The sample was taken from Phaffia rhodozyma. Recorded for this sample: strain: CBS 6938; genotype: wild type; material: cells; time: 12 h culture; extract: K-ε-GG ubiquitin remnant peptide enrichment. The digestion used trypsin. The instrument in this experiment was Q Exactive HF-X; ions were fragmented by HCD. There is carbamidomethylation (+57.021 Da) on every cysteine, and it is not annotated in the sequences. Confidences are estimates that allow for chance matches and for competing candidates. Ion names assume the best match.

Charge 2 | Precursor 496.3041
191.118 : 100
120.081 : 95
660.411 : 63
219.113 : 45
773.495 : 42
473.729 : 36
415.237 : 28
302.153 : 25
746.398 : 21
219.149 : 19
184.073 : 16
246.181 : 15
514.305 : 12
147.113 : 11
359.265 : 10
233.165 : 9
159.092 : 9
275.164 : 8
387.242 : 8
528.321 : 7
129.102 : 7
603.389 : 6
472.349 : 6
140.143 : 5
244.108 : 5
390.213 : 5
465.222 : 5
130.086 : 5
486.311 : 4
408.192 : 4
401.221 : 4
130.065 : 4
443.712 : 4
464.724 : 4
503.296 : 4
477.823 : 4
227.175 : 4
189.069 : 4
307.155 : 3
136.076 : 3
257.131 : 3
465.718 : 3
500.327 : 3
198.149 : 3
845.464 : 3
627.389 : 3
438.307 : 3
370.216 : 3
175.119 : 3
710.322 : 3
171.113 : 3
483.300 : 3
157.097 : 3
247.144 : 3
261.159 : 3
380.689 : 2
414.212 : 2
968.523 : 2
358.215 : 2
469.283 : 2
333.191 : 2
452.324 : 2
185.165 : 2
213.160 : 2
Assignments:
- 191.12: a(2)
- 120.08: immonium F
- 660.41: y(6)
- 219.11: b(2)
- 773.50: y(7)
- 415.24: int. IGML
- 302.15: int. IGM
- 246.18: y(2)
- 147.11: y(1)
- 359.27: y(3)
- 233.17: int. FI-28
- 129.10: y(1)-18
- 603.39: y(5)
- 472.35: y(4)
- 130.09: y(1)-17
- 227.18: int. LL
- 189.07: int. GM
- 171.11: int. IG
- 261.16: int. FI
- 358.22: int. MLL
- 185.17: int. LV-28
- 213.16: int. LV
Candidate peptides: {"AFIGMLLVK": "confident, 99%"}
Chemical formula: C48H82N10O10S
Theoretical neutral mass: 990.5936 Da
Precursor mass error: +0.0 ppm
Intensity explained: 66%
Bond coverage: 7 of 8
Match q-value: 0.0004
Protein: Predicted membrane protein, contains two CBS domains (A0A0F7SVG4)
Protein positions: 250-258
Protein's organism: Phaffia rhodozyma
Likely co-fragmented peptide: FVGWLGWK (2+), giving b(2) 247.14, y(2) 333.19, y(3) 390.21, y(4) 503.30, y(6) 746.40, y(7) 845.46